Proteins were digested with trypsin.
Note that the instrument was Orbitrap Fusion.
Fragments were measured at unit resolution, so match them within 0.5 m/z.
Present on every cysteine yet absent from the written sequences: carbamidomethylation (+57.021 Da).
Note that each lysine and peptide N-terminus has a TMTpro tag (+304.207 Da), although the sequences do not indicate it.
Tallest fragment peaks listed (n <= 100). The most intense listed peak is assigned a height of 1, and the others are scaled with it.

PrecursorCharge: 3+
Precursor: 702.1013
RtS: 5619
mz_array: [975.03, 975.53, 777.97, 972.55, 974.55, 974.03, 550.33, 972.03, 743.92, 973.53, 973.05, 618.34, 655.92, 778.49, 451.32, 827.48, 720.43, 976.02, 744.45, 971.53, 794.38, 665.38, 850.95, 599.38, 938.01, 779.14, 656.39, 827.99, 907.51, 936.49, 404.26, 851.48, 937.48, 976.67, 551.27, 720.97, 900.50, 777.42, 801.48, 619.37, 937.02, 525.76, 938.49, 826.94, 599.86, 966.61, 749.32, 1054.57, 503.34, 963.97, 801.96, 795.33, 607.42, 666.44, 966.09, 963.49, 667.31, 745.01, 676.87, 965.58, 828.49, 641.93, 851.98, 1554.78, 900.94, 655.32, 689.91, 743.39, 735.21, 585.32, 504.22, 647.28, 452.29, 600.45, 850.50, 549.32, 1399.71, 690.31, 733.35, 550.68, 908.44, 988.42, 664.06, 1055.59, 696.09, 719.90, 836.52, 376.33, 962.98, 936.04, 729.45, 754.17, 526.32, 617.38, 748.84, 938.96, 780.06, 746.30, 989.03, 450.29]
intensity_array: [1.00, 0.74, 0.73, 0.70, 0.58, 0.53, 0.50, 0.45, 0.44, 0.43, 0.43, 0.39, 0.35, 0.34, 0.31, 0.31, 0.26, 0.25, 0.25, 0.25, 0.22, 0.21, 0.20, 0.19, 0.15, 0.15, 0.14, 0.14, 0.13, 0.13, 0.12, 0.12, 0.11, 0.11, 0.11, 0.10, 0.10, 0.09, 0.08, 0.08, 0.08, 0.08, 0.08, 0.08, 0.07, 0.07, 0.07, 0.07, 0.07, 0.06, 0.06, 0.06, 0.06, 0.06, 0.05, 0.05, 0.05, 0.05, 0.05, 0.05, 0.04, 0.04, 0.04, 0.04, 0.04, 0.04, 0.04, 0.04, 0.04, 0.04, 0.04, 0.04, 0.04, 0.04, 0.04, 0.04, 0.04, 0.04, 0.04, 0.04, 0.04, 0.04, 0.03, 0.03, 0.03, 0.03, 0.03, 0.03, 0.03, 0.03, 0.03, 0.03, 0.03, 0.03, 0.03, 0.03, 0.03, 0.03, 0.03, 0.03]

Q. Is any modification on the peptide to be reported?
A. No, none.

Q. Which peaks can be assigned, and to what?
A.
ion	m/z
y(1) +K	451.32
y(2) +V	550.33
y(3) +D	665.38
y(4) +E	794.38
y(5) +L	907.51
y(6) +F	1054.57
y(7)^2 +K	743.92
y(8)^2 +D	801.48
y(9)^2 +V	850.95
b(1) +V	404.26
b(2) +V	503.34
b(3) +D	618.34
b(4)^2 +K	525.76
b(5)^2 +F	599.38
b(6)^2 +L	655.92
b(7)^2 +E	720.43
b(8) +D	1554.78
b(8)^2	777.97
b(9)^2 +V	827.48
y(4)-NH3	777.42
a(1)	376.33
y(1) isotope	452.29
b(3) isotope	619.37
y(3) isotope	666.44
y(4) isotope	795.33
y(5) isotope	908.44
y(6) isotope	1055.59

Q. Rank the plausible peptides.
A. VVDKFLEDVK [0.99]

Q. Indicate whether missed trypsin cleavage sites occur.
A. The peptide has 1, after K4.

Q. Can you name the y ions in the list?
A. y1, y2, y3, y4, y5, y6, y7, y8 and y9.